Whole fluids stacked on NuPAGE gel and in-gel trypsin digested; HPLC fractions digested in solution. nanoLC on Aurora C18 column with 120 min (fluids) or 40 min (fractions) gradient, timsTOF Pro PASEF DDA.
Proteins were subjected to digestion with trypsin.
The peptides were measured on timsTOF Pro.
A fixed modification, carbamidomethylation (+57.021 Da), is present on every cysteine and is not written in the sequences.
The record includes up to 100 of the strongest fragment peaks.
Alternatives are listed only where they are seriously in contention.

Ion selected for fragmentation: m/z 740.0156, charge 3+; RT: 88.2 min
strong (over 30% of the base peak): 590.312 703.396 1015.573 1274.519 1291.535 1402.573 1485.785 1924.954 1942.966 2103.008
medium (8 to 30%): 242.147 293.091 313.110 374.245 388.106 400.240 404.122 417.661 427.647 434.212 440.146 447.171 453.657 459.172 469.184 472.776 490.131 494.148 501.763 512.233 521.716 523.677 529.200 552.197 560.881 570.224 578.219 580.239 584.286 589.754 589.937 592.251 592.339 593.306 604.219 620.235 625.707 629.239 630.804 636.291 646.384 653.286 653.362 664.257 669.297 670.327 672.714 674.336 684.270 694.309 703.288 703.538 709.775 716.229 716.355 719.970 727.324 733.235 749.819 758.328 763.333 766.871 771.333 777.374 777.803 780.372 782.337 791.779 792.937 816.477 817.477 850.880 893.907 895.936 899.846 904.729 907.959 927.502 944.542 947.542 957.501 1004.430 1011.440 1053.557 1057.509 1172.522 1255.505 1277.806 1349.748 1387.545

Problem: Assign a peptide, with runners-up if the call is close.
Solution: DCQDDVHVSFAQLLSELNK
Certainty: 0.99
Could also be: nothing close

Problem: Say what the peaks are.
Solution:
QL internal: 242.147
y3: 374.245
b3: 404.122
y8 2+: 472.776
y5: 590.312
b11-NH3 2+: 629.239
y6: 703.396
b6-NH3: 716.229
b6: 733.235
b13-NH3 2+: 749.819
b13 2+: 758.328
y14 2+: 792.937
y7: 816.477
y7 M+1: 817.477
y16 2+: 907.959
y8-NH3: 927.502
y8: 944.542
y9: 1015.573
b11: 1274.519
b12: 1402.573
y13: 1485.785
y17-H2O: 1924.954
y17: 1942.966
y18: 2103.008

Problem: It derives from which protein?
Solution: Serpin B6 (LOC116055746, A0A8D0CWI4, Sander lucioperca), residues 100 to 118 (shared; other genes: 1).

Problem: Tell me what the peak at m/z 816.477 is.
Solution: Peak at m/z 816.477, assigned y7: the last 7 residues (LLSELNK), charge 1+.

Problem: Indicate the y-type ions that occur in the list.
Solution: y3, y5, y6, y7, y8, y9, y13, y14, y16, y17 and y18.

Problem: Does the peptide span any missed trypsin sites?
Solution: Zero.